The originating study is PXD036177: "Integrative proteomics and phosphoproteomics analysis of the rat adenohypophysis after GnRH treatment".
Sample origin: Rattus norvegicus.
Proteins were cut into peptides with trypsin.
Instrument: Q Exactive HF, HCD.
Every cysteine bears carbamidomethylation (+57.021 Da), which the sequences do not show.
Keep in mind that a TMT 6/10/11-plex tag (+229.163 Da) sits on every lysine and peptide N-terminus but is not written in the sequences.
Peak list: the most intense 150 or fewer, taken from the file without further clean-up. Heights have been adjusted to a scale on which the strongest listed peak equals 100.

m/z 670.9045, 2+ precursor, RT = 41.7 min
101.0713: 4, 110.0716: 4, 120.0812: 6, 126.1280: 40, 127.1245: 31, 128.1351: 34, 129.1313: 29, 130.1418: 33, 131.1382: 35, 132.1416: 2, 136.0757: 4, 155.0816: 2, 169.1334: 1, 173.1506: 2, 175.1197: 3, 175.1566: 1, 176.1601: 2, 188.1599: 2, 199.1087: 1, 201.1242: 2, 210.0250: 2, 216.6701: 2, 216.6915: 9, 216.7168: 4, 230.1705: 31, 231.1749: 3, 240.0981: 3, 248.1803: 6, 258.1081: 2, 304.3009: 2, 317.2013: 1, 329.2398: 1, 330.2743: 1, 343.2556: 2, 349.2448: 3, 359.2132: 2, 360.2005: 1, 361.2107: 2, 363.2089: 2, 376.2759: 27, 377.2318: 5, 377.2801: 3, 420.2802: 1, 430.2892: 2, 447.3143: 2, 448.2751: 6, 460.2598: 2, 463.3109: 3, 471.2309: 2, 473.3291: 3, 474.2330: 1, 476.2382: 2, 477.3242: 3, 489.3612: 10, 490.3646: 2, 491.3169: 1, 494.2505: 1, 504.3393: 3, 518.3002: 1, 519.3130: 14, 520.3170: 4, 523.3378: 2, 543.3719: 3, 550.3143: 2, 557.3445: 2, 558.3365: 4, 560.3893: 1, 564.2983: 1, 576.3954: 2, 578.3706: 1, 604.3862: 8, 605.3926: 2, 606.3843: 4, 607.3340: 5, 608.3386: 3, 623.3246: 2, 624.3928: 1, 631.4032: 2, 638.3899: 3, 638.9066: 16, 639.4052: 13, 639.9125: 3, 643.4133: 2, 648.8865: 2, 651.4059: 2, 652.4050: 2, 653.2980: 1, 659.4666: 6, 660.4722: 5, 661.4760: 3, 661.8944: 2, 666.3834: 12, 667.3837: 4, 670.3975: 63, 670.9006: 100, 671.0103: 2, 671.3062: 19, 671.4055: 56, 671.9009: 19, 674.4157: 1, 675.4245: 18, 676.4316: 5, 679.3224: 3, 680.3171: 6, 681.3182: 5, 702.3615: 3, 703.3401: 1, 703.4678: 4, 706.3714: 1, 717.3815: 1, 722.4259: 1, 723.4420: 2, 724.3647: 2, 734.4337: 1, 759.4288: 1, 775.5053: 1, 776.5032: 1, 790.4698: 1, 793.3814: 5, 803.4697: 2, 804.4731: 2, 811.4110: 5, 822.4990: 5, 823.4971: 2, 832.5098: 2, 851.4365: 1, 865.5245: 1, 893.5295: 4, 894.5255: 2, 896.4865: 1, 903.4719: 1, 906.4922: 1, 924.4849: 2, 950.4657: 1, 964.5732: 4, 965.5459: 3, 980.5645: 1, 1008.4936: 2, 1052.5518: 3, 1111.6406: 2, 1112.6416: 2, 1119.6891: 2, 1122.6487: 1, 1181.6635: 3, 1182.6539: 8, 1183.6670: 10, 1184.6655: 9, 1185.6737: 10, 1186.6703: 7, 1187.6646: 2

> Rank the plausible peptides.
FAAFPTTK 0.99

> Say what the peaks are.
376.2759 y1; 477.3242 y2; 578.3706 y3; 675.4245 y4; 822.4990 y5; 893.5295 y6; 964.5732 y7; 448.2751 b2; 519.3130 b3; 666.3834 b4; 804.4731 y5-H2O; 349.2448 a1; 420.2802 a2; 491.3169 a3; 638.3899 a4; 661.8944 precursor-H2O++; 670.9006 precursor++; 120.0812 immonium F; 230.1705 whole tag; 126.1280 reporter; 127.1245 reporter; 128.1351 reporter; 129.1313 reporter; 130.1418 reporter; 131.1382 reporter; 132.1416 reporter isotope; 231.1749 whole tag isotope; 377.2801 y1 isotope; 520.3170 b3 isotope; 667.3837 b4 isotope; 671.4055 precursor++ isotope; 671.9009 precursor++ 2nd isotope; 676.4316 y4 isotope; 823.4971 y5 isotope; 894.5255 y6 isotope

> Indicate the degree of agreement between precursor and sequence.
theoretical_mz=670.9026; error=+2.9 ppm.

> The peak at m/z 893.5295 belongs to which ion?
For m/z 893.5295, the assignment is y6: the last 6 residues (AFPTTK), charge 1+.

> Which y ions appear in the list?
y1, y2, y3, y4, y5, y6 and y7.

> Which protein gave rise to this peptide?
Hemoglobin subunit alpha-1/2 (Hba1, P01946), residues 34 to 41 (not unique: other genes encoding it, 5).